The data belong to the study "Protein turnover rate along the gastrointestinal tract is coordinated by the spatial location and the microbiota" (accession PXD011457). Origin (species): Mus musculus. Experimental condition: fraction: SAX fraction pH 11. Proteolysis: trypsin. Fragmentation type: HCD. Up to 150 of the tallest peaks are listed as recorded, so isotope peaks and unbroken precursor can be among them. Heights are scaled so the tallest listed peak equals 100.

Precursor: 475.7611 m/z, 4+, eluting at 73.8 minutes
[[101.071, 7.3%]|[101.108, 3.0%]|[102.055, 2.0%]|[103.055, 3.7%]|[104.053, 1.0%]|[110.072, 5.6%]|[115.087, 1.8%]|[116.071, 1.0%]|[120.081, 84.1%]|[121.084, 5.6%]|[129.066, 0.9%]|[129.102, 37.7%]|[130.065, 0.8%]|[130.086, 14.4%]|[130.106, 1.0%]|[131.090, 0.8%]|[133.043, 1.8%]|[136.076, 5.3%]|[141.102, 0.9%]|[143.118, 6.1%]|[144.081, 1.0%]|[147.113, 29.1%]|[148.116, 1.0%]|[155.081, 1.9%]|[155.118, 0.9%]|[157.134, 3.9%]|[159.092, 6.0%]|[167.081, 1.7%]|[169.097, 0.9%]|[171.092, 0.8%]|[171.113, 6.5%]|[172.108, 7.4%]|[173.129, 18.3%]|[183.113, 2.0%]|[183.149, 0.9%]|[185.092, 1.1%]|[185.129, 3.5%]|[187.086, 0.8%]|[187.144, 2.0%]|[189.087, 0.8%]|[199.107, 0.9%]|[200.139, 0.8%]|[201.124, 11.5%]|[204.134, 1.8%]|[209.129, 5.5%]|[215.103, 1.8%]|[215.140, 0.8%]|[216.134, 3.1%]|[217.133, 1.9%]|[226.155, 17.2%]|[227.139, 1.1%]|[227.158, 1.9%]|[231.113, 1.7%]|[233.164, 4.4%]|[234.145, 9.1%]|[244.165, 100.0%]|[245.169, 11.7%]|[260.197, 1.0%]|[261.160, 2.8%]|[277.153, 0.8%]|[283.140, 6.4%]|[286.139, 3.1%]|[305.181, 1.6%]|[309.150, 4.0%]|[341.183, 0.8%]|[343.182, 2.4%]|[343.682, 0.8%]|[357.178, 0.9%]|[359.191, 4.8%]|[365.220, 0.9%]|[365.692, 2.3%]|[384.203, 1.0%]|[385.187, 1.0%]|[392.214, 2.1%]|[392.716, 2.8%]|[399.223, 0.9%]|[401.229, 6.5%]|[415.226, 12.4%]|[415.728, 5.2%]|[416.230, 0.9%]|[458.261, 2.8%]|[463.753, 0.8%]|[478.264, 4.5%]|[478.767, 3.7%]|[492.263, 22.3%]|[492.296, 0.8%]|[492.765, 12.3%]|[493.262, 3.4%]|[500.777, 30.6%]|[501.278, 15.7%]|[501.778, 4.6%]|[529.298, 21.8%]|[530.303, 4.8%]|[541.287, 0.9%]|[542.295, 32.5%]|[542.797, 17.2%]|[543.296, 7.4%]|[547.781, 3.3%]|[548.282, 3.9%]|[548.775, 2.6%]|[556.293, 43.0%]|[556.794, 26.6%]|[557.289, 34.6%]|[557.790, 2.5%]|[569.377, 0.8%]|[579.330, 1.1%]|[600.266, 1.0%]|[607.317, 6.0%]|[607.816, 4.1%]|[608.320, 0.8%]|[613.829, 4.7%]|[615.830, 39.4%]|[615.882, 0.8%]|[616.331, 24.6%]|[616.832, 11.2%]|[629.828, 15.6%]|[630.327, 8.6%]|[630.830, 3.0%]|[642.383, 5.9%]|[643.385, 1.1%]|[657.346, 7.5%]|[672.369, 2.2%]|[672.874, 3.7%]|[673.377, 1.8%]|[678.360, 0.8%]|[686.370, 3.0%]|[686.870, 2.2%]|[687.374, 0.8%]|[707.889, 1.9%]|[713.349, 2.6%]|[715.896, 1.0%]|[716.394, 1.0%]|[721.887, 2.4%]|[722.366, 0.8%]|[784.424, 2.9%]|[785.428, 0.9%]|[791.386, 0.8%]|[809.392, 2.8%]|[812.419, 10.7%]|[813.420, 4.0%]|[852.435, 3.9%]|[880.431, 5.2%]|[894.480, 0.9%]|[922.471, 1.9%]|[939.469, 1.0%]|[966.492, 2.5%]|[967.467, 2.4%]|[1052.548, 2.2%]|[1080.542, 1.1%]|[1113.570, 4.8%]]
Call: SGC[Carbamidomethyl]RRIVPGQFLAVDPK, 0.99
Modified residues: carbamidomethylation on C3; Molecular formula: C83H138N26O23S; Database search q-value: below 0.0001; Source protein: Splicing factor 3B subunit 3 (Sf3b3, Q921M3); Precursor neutral mass: 1899.015 Da; Order taken from the database: S1-R5
Fragment matches:
y1 +K	147.11
y2 +P	244.17
y3 +D	359.19
y4 +V	458.26
y5 +A	529.30
y6 +L	642.38
b5(2+)	309.15
b6(2+) +I	365.69
b7(2+) +V	415.23
b7(3+)	277.15
b8(2+) +P	463.75
b9(2+) +G	492.26
b10(2+) +Q	556.29
b11(2+) +F	629.83
b12(2+) +L	686.37
b13(2+) +A	721.89
y1-H2O	129.10
y1-NH3	130.09
y2-H2O	226.16
y2-NH3	227.14
y3-H2O	341.18
b5-NH3	600.27
b6-NH3	713.35
b6-NH3(2+)	357.18
b7-NH3	812.42
b9-NH3	966.49
b10-NH3(2+)	547.78
internal AV-CO	143.12
internal PG	155.08
internal LA-CO	157.13
internal AV	171.11
internal LA	185.13
internal VD	215.10
internal FL-CO	233.16
internal FL	261.16
internal PGQ	283.14
internal AVD	286.14
internal LAVD	399.22
internal PGQFL	543.30
imm. Q	101.07
imm. K	101.11
imm. F	120.08
imm. C(cam)	133.04
imm. F M+1	121.08
y1-H2O M+1	130.11
y1-NH3 M+1	131.09
y1 M+1	148.12
y2-H2O M+1	227.16
y2 M+1	245.17
b7(2+) M+1	415.73
b7(2+) M+2	416.23
b9(2+) M+1	492.77
b9(2+) M+2	493.26
y5 M+1	530.30
b10-NH3(2+) M+1	548.28
b10(2+) M+1	556.79
b11(2+) M+1	630.33
b11(2+) M+2	630.83
y6 M+1	643.39
b12(2+) M+1	686.87
b12(2+) M+2	687.37
b7-NH3 M+1	813.42